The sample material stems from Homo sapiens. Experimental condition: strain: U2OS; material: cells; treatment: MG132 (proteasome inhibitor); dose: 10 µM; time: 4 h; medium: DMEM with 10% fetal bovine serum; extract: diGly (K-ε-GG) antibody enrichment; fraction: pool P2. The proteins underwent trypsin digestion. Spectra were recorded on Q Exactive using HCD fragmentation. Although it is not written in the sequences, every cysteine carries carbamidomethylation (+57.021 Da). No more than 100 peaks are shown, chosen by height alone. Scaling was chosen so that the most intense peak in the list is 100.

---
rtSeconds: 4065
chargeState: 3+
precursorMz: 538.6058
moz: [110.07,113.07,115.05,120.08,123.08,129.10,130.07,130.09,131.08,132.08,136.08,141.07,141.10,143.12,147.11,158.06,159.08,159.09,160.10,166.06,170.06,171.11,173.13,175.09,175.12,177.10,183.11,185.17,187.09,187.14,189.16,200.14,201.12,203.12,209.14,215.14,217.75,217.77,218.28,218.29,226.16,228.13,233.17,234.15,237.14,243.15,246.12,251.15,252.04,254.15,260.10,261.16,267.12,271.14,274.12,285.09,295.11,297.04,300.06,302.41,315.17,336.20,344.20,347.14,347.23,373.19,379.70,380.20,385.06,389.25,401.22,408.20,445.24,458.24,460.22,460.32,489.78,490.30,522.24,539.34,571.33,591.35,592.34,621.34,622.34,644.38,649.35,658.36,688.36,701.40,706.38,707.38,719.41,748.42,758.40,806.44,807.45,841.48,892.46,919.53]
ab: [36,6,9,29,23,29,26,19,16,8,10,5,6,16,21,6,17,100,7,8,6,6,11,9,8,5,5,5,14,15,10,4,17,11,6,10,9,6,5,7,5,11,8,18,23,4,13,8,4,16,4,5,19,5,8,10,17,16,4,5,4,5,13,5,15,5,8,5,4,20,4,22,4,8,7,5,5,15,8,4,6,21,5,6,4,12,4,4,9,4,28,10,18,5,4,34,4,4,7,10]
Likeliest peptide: M(+15.99)FIGGLSWDTTK(+114.04)K
Probability correct: 99%
Runners-up: none
Cleavages seen: 9 of 12
Measured neutral mass: 1612.796 Da
Stretches of unproven order: M1-F2, L6-S7
Labelled peaks: 147.11: y1, 389.25: y2, 490.30: y3, 591.35: y4, 706.38: y5, 892.46: y6, 295.11: b2, 408.20: b3, 522.24: b5, 129.10: y1-H2O, 130.09: y1-NH3, 688.36: y5-H2O, 344.20: b3-CH4SO, 401.22: b4-CH4SO, 458.24: b5-CH4SO, 571.33: b6-CH4SO, 658.36: b7-CH4SO, 267.12: a2, 228.13: int. IGG, 315.17: int. GGLS, 445.24: int. TTK(+114.04), 120.08: immonium F, 159.09: immonium W, 160.10: immonium W M+1, 707.38: y5 M+1